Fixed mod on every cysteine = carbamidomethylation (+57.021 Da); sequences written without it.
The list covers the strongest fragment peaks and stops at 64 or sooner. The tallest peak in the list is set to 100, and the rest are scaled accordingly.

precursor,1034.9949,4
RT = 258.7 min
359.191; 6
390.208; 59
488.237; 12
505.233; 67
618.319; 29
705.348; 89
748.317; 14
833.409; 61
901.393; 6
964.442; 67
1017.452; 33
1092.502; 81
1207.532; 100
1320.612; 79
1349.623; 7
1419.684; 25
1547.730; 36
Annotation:
1207.532 y11
705.348 y6
1092.502 y10
1320.612 y12
964.442 y8
505.233 y4
833.409 y7
390.208 y3
1547.730 y14
1017.452 b10-H2O
618.319 y5
1419.684 y13
748.317 b7
488.237 b5
1349.623 b13
359.191 b4
Call: TSAVEMESTVSNLNITDAQSAQQAIQVLDGAMQSLDSQR (confidence 0.90)
PTMs: none | Precursor error: -3.2 ppm | Share of listed intensity explained: 99% | Bond coverage: 15 of 38 | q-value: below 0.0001 | Protein's organism: Pseudomonas putida | Order not shown by the fragments: T1-V4, M6-E7, S8-L13, N14-I25, G30-A31, S37-R39

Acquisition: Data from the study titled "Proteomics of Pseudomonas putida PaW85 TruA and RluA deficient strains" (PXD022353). This sample is of Pseudomonas putida KT2440 origin. Conditions of this sample: strain: PaW85 (KT2440 isogenic); material: whole cells; genotype: rluA deletion; medium: M9 glucose + casamino acids; time: mid-log phase. Digested with trypsin. The peptides were measured on LTQ Orbitrap XL.